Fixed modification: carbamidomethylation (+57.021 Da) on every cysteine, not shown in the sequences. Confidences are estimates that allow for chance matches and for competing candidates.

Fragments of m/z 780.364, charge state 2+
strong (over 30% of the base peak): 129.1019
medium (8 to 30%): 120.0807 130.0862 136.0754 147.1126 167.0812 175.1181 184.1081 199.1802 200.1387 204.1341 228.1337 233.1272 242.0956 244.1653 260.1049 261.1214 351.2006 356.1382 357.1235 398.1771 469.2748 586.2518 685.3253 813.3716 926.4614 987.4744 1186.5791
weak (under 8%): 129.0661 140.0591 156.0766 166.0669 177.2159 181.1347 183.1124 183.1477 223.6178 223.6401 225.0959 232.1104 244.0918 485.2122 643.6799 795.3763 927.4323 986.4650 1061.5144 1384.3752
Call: QMNPYIQVTSHQN (confident, 99%)
Mods: none | Monoisotopic mass: 1558.7198 Da | Share of listed intensity explained: 26% | Source protein: Ubiquitin-like modifier-activating enzyme 1 (Uba1, Q02053) | Position in protein: 538-550 | Protein's organism: Mus musculus | Measured neutral mass: 1558.713 Da | Termini: one end was not made by the enzyme
Fragment ions:
imm. Y 136.0754
b2 260.1049
b3-H2O 356.1382
y10 1186.5791
y2 261.1214
y8 926.4614
y7 813.3716
y6 685.3253
b2-H2O 242.0956
b3-NH3 357.1235
y3 398.1771
y5 586.2518
a2 232.1104
y7-H2O 795.3763
y2-NH3 244.0918
y4 485.2122

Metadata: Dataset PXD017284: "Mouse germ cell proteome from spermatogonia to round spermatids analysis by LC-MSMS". Sample organism: Mus musculus. Conditions of this sample: material: male germ cells; fraction: fraction 3. Proteins were digested with trypsin. Spectra were acquired by HCD fragmentation; the instrument was Q Exactive HF.